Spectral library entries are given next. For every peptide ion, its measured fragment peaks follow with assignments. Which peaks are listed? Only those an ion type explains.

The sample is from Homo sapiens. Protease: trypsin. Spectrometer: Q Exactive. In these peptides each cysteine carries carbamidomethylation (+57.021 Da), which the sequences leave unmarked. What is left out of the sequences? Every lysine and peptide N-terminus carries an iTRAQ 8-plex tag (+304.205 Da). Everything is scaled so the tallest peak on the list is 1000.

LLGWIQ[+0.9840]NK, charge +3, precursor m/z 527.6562
```
[159.0915, 1000] = immonium W,
[215.1391, 85] = int. IQ[+0.9840]-CO,
[226.1615, 18] = y1++,
[243.1333, 76] = int. IQ[+0.9840],
[305.2088, 274] = whole tag,
[357.1915, 31] = int. LGW,
[390.2971, 163] = a1+,
[418.2928, 722] = b1+,
[451.3145, 378] = y1+,
[503.3818, 57] = a2+,
[531.3771, 380] = b2+,
[548.3321, 52] = y2-NH3+,
[560.4041, 22] = a3+,
[565.3569, 293] = y2+,
[588.3982, 888] = b3+,
[676.3890, 114] = y3-H2O+,
[677.3801, 83] = y3-NH3+,
[694.3987, 255] = y3+,
[746.4827, 316] = a4+,
[774.4781, 298] = b4+,
[807.4798, 46] = y4+,
[887.5621, 36] = b5+,
[1016.5909, 19] = b6+
```
Chance of being right: 98%

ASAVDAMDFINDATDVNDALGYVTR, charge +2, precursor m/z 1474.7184
```
[175.1187, 214] = y1+,
[375.2322, 110] = y3+,
[376.2451, 1000] = b1+,
[445.2683, 117] = b2-H2O+,
[463.2783, 392] = b2+,
[516.3091, 154] = b3-H2O+,
[534.3173, 440] = b3+,
[595.3176, 112] = y5+,
[708.4103, 109] = y6+,
[748.4095, 687] = b5+,
[779.4373, 798] = y7+,
[801.4467, 96] = b6-H2O+,
[819.4476, 137] = b6+,
[1065.5104, 128] = b8+,
[1107.5767, 181] = y10+,
[1394.6819, 161] = y13+,
[1395.6925, 162] = y13+ iso1
```
Chance of being right: 99%

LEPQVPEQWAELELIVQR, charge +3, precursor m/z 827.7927
```
[101.0713, 144] = immonium Q,
[102.0554, 98] = immonium E,
[158.0923, 86] = y1-NH3+,
[159.0917, 520] = immonium W,
[175.1191, 358] = y1+,
[286.1511, 97] = y2-NH3+,
[303.1766, 142] = y2+,
[325.1856, 62] = int. PQV,
[337.1508, 62] = int. EPQ-H2O,
[355.1615, 444] = int. EPQ,
[390.2998, 75] = a1+,
[402.2458, 279] = y3+,
[418.2937, 563] = b1+,
[515.3309, 217] = y4+,
[519.3400, 109] = a2+,
[541.2420, 63] = int. PEQW,
[547.3369, 1000] = b2+,
[628.4150, 305] = y5+,
[744.4544, 90] = a4+,
[757.4584, 245] = y6+,
[772.4477, 438] = b4+,
[843.5242, 155] = a5+,
[870.5451, 223] = y7+,
[871.5200, 608] = b5+,
[999.5865, 209] = y8+,
[1070.6208, 248] = y9+,
[1225.6770, 87] = b8+,
[1256.7031, 125] = y10+
```
Chance of being right: 99%